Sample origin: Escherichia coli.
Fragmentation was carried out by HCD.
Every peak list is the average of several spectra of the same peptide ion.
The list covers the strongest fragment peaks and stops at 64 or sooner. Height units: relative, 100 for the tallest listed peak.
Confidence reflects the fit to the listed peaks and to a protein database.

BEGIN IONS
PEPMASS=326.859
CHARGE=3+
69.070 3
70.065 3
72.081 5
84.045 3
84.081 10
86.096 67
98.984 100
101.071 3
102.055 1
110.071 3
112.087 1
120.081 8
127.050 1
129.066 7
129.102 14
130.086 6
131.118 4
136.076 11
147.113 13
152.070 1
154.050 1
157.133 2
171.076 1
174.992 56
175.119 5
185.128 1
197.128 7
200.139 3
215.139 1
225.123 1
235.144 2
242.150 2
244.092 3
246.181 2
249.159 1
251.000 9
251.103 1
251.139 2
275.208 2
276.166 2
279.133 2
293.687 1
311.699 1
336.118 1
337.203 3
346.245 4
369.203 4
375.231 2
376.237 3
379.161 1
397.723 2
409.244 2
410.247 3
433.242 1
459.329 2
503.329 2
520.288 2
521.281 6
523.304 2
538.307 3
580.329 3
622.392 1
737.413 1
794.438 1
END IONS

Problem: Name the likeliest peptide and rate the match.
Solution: IAGDYIAKK
ID confidence: confident
Runners-up: none in contention

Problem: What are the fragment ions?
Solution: K-NH3 immonium (84.081) | L/I immonium (86.096) | y1-H2O (129.102) | y1-NH3 (130.086) | Y immonium (136.076) | y1 (147.113) | a2 (157.133) | b2 (185.128) | b3 (242.150) | internal-AGD (244.092) | y2 (275.208) | y5++ (311.699) | internal-GDY (336.118) | y3 (346.245) | y7++ (397.723) | y8++ (433.242) | y4 (459.329) | y5 (622.392) | y6 (737.413) | y7 (794.438)